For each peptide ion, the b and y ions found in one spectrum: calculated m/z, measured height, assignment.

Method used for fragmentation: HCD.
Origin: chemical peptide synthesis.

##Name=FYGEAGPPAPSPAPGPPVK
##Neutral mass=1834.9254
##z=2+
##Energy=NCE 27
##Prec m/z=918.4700
| m/z | intensidad | asignación |
| :-: | :-: | :-: |
| 147.113 | 0.02 | y1 |
| 311.139 | 0.08 | b2 |
| 343.234 | 0.01 | y3 |
| 368.160 | 0.06 | b3 |
| 440.287 | 0.06 | y4 |
| 473.771 | 0.01 | y10++ |
| 497.203 | 0.06 | b4 |
| 497.308 | 0.01 | y5 |
| 557.816 | 0.02 | y12++ |
| 568.240 | 0.05 | b5 |
| 594.361 | 0.35 | y6 |
| 606.343 | 1.00 | y13++ |
| 625.262 | 0.08 | b6 |
| 634.854 | 0.12 | y14++ |
| 665.398 | 0.01 | y7 |
| 670.372 | 0.05 | y15++ |
| 722.314 | 0.02 | b7 |
| 734.893 | 0.01 | y16++ |
| 762.451 | 0.11 | y8 |
| 763.404 | 0.06 | y17++ |
| 819.367 | 0.01 | b8 |
| 844.936 | 0.02 | y18++ |
| 849.483 | 0.02 | y9 |
| 890.404 | 0.15 | b9 |
| 946.536 | 0.57 | y10 |
| 987.457 | 0.01 | b10 |
| 1017.573 | 0.05 | y11 |
| 1074.489 | 0.03 | b11 |
| 1114.625 | 0.22 | y12 |
| 1211.678 | 0.45 | y13 |
| 1242.579 | 0.08 | b13 |
| 1268.700 | 0.36 | y14 |
| 1339.737 | 0.13 | y15 |
| 1396.653 | 0.01 | b15 |
| 1468.779 | 0.01 | y16 |
| 1525.801 | 0.03 | y17 |
END

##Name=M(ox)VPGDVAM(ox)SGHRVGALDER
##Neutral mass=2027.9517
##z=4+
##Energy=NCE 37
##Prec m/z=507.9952
| m/z | intensidad | asignación |
| :-: | :-: | :-: |
| 175.119 | 0.41 | y1 |
| 247.111 | 0.12 | b2 |
| 304.162 | 1.00 | y2 |
| 526.783 | 0.06 | y9++ |
| 555.294 | 0.12 | y10++ |
| 594.957 | 0.07 | y17+++ |
| 598.810 | 0.20 | y11++ |
| 660.331 | 0.07 | y6 |
| 672.328 | 0.07 | y12++ |
| 707.846 | 0.21 | y13++ |
| 757.381 | 0.10 | y14++ |
| 759.400 | 0.07 | y7 |
| 814.894 | 0.07 | y15++ |
| 843.405 | 0.17 | y16++ |
END

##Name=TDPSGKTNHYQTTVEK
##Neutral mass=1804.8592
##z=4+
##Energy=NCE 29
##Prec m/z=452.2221
| m/z | intensidad | asignación |
| :-: | :-: | :-: |
| 147.113 | 0.59 | y1 |
| 217.082 | 0.68 | b2 |
| 276.155 | 0.31 | y2 |
| 375.224 | 0.16 | y3 |
| 434.724 | 0.05 | y7++ |
| 476.271 | 0.13 | y4 |
| 498.251 | 0.18 | y13+++ |
| 503.254 | 0.15 | y8++ |
| 530.602 | 0.96 | y14+++ |
| 560.275 | 0.21 | y9++ |
| 577.319 | 0.24 | y5 |
| 610.799 | 0.12 | y10++ |
| 674.846 | 0.13 | y11++ |
| 703.357 | 0.51 | y12++ |
| 705.378 | 0.28 | y6 |
| 746.873 | 1.00 | y13++ |
| 868.441 | 0.24 | y7 |
| 1220.591 | 0.05 | y10 |
END

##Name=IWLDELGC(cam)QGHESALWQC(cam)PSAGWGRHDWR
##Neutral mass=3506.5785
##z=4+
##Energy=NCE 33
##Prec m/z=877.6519
| m/z | intensidad | asignación |
| :-: | :-: | :-: |
| 175.119 | 0.16 | y1 |
| 300.171 | 0.50 | b2 |
| 361.198 | 1.00 | y2 |
| 614.292 | 0.03 | y10++ |
| 662.818 | 0.12 | y11++ |
| 742.834 | 0.06 | y12++ |
| 798.363 | 0.04 | y20+++ |
| 806.863 | 0.08 | y13++ |
| 894.393 | 0.05 | y22+++ |
| 899.903 | 0.14 | y14++ |
| 913.400 | 0.21 | y23+++ |
| 956.445 | 0.05 | y15++ |
| 991.963 | 0.05 | y16++ |
| 1032.451 | 0.16 | y26+++ |
| 1035.479 | 0.13 | y17++ |
| 1070.146 | 0.16 | y27+++ |
| 1100.000 | 0.09 | y18++ |
| 1197.041 | 0.14 | y20++ |
| 1341.597 | 0.05 | b23++ |
| 1370.108 | 0.18 | b24++ |
END

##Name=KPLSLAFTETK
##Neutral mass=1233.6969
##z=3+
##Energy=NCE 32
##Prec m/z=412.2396
| m/z | intensidad | asignación |
| :-: | :-: | :-: |
| 147.113 | 0.39 | y1 |
| 226.155 | 0.17 | b2 |
| 248.160 | 0.88 | y2 |
| 313.163 | 0.05 | y5++ |
| 339.239 | 0.23 | b3 |
| 377.203 | 0.21 | y3 |
| 426.271 | 0.65 | b4 |
| 478.251 | 0.93 | y4 |
| 539.355 | 1.00 | b5 |
| 610.392 | 0.55 | b6 |
| 625.319 | 0.69 | y5 |
| 696.356 | 0.18 | y6 |
| 757.461 | 0.05 | b7 |
END

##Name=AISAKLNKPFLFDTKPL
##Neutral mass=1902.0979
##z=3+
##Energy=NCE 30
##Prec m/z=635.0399
| m/z | intensidad | asignación |
| :-: | :-: | :-: |
| 132.102 | 0.11 | y1 |
| 185.128 | 0.13 | b2 |
| 229.155 | 1.00 | y2 |
| 272.160 | 0.04 | b3 |
| 287.166 | 0.02 | y5++ |
| 343.198 | 0.02 | b4 |
| 357.250 | 0.03 | y3 |
| 458.297 | 0.04 | y4 |
| 471.293 | 0.01 | b5 |
| 535.821 | 0.02 | b10++ |
| 539.303 | 0.06 | y9++ |
| 573.324 | 0.04 | y5 |
| 584.377 | 0.03 | b6 |
| 603.350 | 0.04 | y10++ |
| 698.420 | 0.04 | b7 |
| 720.393 | 0.07 | y6 |
| 723.411 | 0.09 | b13++ |
| 773.935 | 0.02 | b14++ |
| 780.961 | 0.02 | y13++ |
| 826.515 | 0.05 | b8 |
| 833.477 | 0.03 | y7 |
| 837.983 | 0.11 | b15++ |
| 859.996 | 0.06 | y15++ |
| 886.509 | 0.03 | b16++ |
| 1077.598 | 0.04 | y9 |
END